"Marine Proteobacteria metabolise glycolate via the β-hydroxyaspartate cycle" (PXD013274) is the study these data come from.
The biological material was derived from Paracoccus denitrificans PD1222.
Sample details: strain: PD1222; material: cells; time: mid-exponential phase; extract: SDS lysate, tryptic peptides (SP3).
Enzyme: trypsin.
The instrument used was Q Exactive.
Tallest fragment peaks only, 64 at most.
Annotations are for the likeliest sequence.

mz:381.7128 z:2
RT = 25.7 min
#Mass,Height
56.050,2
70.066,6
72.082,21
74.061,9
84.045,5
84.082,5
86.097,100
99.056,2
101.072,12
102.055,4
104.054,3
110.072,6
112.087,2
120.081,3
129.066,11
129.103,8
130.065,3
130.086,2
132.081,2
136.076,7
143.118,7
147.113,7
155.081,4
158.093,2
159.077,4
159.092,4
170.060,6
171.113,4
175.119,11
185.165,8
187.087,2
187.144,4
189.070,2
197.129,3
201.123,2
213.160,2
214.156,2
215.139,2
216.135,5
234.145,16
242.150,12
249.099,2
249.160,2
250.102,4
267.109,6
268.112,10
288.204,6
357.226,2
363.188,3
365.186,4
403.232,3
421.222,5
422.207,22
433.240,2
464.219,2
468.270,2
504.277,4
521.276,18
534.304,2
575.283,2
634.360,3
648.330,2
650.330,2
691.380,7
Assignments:
- 86.097: imm L/I
- 422.207: y(4)
- 72.082: imm V
- 521.276: y(5)
- 234.145: y(2)
- 242.150: b(3)
- 101.072: a(2)
- 129.066: b(2)
- 185.165: internal LV-CO
- 129.103: y(1)-H2O
- 691.380: y(7)
- 143.118: internal GL-CO
- 147.113: y(1)
- 84.082: imm K-NH3
- 216.135: y(2)-H2O
- 365.186: y(3)
- 171.113: internal GL
- 634.360: y(6)
- 104.054: imm M
- 189.070: internal GM
- 213.160: internal LV
- 130.086: y(1)-NH3
- 214.156: a(3)
Peptide call: AGLVGMSK
Conf.: 99%
Runners-up: n/a
Calculated mass: 761.4106 Da | Mass error: +0.6 ppm | Share of listed intensity explained: 65% | Backbone bonds with an ion: 7 of 7 | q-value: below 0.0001 | Protein: 3-oxoacyl-[acyl-carrier-protein] reductase (Pden_1769, A1B2X2) | Protein positions: 157-164 | Taxon: Paracoccus denitrificans